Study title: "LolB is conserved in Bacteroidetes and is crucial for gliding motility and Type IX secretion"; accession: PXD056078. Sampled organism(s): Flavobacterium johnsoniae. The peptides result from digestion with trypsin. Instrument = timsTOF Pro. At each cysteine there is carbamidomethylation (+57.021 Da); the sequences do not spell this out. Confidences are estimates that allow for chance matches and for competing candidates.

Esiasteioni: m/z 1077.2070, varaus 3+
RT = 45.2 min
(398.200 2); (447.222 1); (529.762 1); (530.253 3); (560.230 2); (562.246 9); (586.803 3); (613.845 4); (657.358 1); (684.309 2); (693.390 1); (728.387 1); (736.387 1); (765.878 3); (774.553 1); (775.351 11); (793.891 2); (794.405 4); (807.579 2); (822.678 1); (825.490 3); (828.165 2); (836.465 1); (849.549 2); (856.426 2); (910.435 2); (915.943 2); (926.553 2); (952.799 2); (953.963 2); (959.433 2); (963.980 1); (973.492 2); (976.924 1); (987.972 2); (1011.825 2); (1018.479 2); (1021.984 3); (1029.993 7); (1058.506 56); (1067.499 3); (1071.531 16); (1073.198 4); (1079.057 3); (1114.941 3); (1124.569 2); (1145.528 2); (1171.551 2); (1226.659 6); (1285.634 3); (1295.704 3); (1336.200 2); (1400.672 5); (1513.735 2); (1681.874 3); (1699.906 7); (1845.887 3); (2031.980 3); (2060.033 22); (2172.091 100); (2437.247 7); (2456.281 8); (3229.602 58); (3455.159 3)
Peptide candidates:
  VVNVGKDLTTAGASASDIMNNIPSVNVDQDGK (fairly confident)
Modifications: none
Formula: C134H225N39O51S
Monoisotopic mass: 3228.5932 Da
Matched intensity: 75%
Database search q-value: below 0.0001
Neutral mass: 3228.599 Da
Residues the ladder does not order: V1-L8, T9-A13, M19-N20, P23-V25, N26-V27, Q29-D30, G31-K32
Assignments:
447.222  y4
562.246  y5
775.351  y7
1058.506  y10
529.762  y10^2
1285.634  y12
765.878  y14^2
1845.887  y17
825.490  b8
1226.659  b13
613.845  b13^2
657.358  b14^2
736.387  b16^2
793.891  b17^2
1699.906  b18
1029.993  b21^2
2172.091  b22
1513.735  b30^2
856.426  y8-18
1400.672  y28-18^2
1295.704  b14-18
1681.874  b18-18
963.980  b20-18^2
2437.247  b25-18
1071.531  precursor-17^3
3229.602  precursor
398.200  int(PSVN)